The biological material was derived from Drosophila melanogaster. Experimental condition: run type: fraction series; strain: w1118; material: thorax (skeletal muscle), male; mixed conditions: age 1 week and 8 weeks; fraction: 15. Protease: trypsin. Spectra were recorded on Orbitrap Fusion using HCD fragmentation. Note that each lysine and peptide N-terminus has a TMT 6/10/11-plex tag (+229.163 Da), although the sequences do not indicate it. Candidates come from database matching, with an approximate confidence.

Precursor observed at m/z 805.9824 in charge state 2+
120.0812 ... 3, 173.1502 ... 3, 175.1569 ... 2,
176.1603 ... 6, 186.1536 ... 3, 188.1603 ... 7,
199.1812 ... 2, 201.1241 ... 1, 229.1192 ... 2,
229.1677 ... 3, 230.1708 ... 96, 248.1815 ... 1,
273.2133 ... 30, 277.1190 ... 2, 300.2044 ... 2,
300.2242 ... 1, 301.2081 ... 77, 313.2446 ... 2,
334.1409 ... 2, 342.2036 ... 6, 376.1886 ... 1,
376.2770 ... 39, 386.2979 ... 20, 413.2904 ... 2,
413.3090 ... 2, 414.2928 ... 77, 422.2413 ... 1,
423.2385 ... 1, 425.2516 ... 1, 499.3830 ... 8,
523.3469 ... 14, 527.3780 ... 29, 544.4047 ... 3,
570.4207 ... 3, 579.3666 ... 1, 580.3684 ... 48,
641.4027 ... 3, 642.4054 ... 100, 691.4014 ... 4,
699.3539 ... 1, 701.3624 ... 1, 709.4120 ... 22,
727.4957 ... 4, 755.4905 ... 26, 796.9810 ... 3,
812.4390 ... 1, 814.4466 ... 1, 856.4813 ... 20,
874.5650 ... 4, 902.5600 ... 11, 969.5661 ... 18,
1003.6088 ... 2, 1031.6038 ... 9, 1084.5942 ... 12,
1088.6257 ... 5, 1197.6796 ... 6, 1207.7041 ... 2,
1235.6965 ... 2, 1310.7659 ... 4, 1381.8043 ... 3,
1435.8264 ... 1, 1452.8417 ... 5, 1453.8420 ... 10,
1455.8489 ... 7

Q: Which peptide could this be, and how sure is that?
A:
#1 ALIDLFEGFK: confident, 99%

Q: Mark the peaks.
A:
642.4054	b4
230.1708	tag ion
301.2081	b1
414.2928	b2
580.3684	y3
376.2770	y1
273.2133	a1
527.3780	b3
755.4905	b5
709.4120	y4
386.2979	a2
856.4813	y5
969.5661	y6
523.3469	y2
1084.5942	y7
902.5600	b6
1031.6038	b7
499.3830	a3
1197.6796	y8
342.2036	int LID
1088.6257	b8
691.4014	y4-18
1310.7659	y9
727.4957	a5
874.5650	a6
120.0812	immonium F
796.9810	precursor-18(2+)
1235.6965	b9
334.1409	int FEG
277.1190	int FE
1207.7041	a9
229.1192	int ID
1003.6088	a7
376.1886	int DLF
201.1241	int ID-28